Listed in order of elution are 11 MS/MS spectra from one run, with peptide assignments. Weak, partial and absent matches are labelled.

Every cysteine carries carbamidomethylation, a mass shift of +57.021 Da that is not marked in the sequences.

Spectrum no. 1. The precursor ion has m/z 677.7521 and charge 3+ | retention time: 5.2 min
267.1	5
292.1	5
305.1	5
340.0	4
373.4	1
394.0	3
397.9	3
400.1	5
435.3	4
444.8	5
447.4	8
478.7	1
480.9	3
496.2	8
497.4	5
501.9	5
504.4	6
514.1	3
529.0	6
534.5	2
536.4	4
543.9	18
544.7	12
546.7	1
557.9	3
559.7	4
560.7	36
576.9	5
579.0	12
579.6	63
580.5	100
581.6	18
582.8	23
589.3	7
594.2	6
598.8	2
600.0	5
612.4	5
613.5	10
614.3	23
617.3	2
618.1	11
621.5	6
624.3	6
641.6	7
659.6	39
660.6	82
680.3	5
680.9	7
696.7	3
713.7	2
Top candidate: no confident match

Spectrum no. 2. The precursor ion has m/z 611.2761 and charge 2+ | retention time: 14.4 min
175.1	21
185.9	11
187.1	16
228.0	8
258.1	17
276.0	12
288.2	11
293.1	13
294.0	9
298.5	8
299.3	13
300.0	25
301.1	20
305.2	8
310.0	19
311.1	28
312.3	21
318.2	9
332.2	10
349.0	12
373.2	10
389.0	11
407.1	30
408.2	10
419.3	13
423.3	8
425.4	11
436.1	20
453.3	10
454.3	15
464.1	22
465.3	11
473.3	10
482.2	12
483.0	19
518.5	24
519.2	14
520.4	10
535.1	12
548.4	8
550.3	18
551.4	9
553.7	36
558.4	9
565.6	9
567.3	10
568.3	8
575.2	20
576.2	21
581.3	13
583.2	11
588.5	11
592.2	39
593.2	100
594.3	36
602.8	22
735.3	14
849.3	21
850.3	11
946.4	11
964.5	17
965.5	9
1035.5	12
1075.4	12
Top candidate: none found

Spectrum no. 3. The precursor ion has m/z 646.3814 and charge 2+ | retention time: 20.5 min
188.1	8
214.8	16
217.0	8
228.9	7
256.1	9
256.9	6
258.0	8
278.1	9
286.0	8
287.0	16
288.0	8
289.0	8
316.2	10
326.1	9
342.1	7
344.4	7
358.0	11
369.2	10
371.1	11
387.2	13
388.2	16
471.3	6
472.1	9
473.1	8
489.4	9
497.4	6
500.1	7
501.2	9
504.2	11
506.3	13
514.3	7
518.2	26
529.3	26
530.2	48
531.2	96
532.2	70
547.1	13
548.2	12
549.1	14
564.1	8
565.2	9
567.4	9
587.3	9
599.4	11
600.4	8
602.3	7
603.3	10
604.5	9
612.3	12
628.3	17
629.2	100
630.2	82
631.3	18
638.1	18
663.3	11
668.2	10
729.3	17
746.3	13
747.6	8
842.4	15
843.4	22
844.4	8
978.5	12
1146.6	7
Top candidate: unassigned

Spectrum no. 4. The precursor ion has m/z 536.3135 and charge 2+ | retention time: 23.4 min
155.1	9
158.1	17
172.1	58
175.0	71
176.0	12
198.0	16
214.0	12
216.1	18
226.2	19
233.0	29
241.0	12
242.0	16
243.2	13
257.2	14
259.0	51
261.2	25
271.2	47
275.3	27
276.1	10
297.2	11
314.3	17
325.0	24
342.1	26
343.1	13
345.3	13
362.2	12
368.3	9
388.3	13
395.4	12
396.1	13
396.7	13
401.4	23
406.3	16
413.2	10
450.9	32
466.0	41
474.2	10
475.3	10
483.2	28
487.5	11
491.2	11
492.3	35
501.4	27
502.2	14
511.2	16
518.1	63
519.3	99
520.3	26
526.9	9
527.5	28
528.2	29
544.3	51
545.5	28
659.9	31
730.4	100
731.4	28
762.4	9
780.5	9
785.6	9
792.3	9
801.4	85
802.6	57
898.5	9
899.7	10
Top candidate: no confident match

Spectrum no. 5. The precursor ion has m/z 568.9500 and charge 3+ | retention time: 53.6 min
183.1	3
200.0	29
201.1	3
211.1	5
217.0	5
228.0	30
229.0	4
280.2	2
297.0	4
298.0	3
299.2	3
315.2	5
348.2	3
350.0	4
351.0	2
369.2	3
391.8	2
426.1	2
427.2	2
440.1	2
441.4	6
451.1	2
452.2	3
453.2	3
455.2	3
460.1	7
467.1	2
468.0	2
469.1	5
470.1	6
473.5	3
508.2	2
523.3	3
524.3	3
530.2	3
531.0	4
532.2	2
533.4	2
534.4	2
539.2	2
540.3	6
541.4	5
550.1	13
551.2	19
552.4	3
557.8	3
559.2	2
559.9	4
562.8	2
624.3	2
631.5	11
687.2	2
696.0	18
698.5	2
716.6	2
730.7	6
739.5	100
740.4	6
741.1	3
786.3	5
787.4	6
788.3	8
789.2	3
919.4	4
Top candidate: unidentified

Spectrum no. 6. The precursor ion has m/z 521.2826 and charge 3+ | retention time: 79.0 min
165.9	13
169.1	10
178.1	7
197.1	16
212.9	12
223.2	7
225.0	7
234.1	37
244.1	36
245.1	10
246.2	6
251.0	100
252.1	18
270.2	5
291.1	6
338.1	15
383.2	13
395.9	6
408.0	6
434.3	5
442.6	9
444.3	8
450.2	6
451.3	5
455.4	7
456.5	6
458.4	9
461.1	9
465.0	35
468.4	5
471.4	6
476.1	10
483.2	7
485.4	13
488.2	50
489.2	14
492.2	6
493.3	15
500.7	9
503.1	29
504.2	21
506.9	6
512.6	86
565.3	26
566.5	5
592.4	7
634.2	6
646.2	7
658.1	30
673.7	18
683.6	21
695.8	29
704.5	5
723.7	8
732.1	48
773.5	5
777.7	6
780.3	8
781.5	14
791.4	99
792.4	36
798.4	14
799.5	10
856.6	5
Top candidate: VPAKPVNCMGLTFK
Assignment confidence: low, 45%
Explained peaks:
169.1 a2
197.1 b2
488.2 y13^3
493.3 b5
565.3 y5
566.5 y5 isotope
592.4 b6
683.6 y12^2
732.1 y13^2
856.6 y7

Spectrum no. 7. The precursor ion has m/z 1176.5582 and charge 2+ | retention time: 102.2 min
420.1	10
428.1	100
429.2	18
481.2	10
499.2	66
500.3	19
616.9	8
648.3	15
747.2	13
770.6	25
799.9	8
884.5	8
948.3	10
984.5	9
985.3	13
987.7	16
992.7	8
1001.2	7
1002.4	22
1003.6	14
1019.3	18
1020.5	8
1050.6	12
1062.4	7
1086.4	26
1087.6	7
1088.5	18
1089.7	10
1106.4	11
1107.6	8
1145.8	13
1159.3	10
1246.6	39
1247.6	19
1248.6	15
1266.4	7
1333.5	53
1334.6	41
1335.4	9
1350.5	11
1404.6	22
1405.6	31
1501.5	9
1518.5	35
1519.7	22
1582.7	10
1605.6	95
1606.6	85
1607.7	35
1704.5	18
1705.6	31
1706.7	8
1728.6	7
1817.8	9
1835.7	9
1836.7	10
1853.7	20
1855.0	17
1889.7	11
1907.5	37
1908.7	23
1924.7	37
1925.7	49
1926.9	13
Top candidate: unknown

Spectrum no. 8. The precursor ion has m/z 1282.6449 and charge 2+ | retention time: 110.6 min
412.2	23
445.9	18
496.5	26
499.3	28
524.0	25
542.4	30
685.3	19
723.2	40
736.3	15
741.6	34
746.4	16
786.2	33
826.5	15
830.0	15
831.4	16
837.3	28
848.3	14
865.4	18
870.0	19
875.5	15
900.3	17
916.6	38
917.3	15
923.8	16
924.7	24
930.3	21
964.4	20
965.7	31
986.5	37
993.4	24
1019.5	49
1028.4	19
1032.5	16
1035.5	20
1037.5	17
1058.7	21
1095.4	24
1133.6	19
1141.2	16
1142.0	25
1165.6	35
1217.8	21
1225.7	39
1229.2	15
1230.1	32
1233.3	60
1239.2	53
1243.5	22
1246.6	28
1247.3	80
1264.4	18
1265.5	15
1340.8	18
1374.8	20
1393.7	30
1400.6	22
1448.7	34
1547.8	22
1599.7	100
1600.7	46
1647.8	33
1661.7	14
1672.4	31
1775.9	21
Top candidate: unknown

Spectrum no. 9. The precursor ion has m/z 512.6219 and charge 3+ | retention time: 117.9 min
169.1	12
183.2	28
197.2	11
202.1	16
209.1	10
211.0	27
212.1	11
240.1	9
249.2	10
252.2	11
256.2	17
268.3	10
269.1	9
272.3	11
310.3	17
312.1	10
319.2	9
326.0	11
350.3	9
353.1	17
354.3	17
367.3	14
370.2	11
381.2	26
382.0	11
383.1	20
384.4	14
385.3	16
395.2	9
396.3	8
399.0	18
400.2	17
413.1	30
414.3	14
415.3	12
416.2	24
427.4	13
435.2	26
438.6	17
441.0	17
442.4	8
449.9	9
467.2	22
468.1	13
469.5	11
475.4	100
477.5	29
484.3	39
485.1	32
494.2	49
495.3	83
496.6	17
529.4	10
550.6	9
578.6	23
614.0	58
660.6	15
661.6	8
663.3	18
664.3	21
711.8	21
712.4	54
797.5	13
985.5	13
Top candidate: unknown

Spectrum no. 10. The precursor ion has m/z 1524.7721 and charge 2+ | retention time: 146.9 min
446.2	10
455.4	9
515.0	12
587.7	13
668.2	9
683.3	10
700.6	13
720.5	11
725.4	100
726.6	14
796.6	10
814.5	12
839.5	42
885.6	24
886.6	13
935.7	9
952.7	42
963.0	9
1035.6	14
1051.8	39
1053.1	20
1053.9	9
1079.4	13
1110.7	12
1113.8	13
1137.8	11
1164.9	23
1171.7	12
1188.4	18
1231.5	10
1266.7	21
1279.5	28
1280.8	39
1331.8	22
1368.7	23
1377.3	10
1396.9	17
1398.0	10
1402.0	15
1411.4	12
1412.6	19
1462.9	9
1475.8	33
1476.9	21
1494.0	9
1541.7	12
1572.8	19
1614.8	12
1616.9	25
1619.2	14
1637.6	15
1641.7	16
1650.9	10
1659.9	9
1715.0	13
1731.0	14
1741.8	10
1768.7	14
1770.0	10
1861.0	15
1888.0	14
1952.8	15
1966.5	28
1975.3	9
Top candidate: no confident match

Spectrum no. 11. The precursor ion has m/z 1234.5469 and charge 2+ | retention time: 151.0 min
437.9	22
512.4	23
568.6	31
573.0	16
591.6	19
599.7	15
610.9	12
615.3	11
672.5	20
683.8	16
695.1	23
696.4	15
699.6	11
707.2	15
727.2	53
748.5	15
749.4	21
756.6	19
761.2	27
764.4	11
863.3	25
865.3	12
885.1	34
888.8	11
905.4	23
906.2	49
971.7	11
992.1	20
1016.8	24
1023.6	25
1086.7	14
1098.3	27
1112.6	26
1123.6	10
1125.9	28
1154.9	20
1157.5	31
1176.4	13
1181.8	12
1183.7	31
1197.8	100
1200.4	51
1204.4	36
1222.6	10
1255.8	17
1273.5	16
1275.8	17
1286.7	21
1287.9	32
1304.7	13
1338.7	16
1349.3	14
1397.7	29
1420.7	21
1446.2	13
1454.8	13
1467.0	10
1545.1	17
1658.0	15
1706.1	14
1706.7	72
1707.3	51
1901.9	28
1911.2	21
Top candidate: unidentified

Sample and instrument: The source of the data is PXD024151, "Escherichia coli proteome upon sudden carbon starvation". Sample: Escherichia coli. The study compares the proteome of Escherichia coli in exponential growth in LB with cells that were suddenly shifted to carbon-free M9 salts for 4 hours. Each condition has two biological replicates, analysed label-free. Conditions of this sample: material: cells. Digestion: trypsin. Measured on LTQ Orbitrap Elite (CID). Fragment m/z values are accurate only to about 0.5.